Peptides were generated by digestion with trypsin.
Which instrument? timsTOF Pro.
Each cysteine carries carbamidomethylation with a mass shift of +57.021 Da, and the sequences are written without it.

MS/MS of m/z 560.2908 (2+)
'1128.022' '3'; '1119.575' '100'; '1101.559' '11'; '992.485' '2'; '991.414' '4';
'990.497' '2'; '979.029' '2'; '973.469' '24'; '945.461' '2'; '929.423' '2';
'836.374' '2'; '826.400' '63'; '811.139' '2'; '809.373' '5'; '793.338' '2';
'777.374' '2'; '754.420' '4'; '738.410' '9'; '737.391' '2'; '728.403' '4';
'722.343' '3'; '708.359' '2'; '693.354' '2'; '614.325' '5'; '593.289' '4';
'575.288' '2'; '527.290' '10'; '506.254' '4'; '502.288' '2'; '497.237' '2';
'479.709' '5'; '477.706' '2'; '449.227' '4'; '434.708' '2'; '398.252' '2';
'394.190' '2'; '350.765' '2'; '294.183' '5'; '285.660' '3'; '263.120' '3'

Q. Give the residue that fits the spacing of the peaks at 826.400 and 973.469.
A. Delta = 147.069; match: phenylalanine (F) (residue mass 147.068).

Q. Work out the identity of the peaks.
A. y2 = 294.18; y4 = 506.25; y5 = 593.29; y6 = 722.34; b3 = 398.25; b4 = 527.29; b5 = 614.33; b7 = 826.40; b8 = 973.47; y5-H2O = 575.29; y8-H2O = 945.46; b6-H2O = 693.35; b7-NH3 = 809.37; precursor = 1119.58

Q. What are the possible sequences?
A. RLQESPDFK [high, 99%]

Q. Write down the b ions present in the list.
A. b3, b4, b5, b7 and b8.

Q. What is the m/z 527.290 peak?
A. The signal at m/z 527.290 is annotated b4: the first 4 residues (RLQE), charge 1+.

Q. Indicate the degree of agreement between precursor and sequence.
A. Using the theoretical m/z of 560.2933, one obtains an error of -4.4 ppm.